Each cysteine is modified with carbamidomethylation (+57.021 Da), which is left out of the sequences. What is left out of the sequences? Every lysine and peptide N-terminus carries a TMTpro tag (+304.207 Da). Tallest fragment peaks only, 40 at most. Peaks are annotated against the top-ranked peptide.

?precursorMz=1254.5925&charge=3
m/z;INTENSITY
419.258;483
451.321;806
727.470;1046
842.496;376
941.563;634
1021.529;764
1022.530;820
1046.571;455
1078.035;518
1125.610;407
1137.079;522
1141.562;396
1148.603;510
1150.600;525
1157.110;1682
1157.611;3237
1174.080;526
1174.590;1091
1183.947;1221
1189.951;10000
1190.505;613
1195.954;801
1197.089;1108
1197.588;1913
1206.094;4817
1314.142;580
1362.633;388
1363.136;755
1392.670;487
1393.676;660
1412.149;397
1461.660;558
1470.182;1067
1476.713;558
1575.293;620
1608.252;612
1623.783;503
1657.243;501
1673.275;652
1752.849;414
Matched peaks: y1 (451.321); y3 (727.470); y4 (842.496); y5 (941.563); b1 (419.258); b6 (1021.529); b9 (1392.670); y16-NH3++ (1362.633); y17-NH3++ (1412.149); b6 isotope (1022.530); y16-NH3++ isotope (1363.136); b9 isotope (1393.676)
Interpretation: NPNEYVQQDT[+79.9663]FKQS[+79.9663]EEDVDYLK
Confidence: 0.80
Close rivals: NPNEY[+79.9663]VQQDTFKQS[+79.9663]EEDVDYLK (0.05)
Precursor neutral mass: 3760.756 Da

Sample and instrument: Sample from Plasmodium falciparum 3D7. Recorded for this sample: strain: 3D7; material: schizonts; treatment: compound 2 for 2 h then washout for 15 min; extract: phosphopeptides (SMOAC TiO2 and Fe-NTA), high pH reversed-phase fraction; tmt mix: PKG-GFP control, pkg T695A and pkg T695E lines (rapamycin treated), 3 biological x 2 technical replicates; fraction: 4. Proteins were cut into peptides with trypsin. Data were collected with CID fragmentation on Orbitrap Eclipse.